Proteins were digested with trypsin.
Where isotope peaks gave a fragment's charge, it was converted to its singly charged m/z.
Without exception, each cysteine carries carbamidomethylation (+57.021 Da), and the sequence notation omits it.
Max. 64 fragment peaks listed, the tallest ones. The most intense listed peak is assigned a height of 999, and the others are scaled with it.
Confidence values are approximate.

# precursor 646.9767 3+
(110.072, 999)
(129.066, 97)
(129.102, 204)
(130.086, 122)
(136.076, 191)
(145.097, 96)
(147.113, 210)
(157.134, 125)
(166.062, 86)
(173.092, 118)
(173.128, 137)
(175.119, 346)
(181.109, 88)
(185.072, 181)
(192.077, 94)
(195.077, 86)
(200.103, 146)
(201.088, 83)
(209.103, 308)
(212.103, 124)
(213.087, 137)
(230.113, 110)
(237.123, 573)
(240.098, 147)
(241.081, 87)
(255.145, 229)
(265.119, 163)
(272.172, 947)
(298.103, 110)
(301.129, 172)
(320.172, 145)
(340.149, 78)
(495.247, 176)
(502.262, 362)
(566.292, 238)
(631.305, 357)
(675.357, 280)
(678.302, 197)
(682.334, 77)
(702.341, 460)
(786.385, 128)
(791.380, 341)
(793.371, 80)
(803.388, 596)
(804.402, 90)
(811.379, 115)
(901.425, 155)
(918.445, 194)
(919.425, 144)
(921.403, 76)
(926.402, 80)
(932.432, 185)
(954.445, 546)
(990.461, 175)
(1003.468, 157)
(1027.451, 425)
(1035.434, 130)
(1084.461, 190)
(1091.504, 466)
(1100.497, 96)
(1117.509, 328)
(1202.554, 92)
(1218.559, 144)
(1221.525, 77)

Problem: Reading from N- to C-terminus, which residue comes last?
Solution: That is arginine (R).

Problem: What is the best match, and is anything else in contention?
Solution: QEVLNHTNAETAETEPR 0.99

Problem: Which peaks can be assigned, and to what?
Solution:
110.072 H immonium
145.097 internal TA-CO
173.092 internal TA
175.119 y(1)
201.088 internal AE
230.113 a(2)
240.098 b(2)-H2O
241.081 b(2)-NH3
255.145 y(2)-NH3
272.172 y(2)
340.149 b(3)-NH3
495.247 b(9)-H2O 2+
502.262 y(4)
566.292 b(5)-H2O
631.305 y(5)
702.341 y(6)
803.388 y(7)
804.402 b(7)-H2O
918.445 b(8)-H2O
919.425 b(8)-NH3
932.432 y(8)
990.461 b(9)-NH3
1003.468 y(9)
1117.509 y(10)
1218.559 y(11)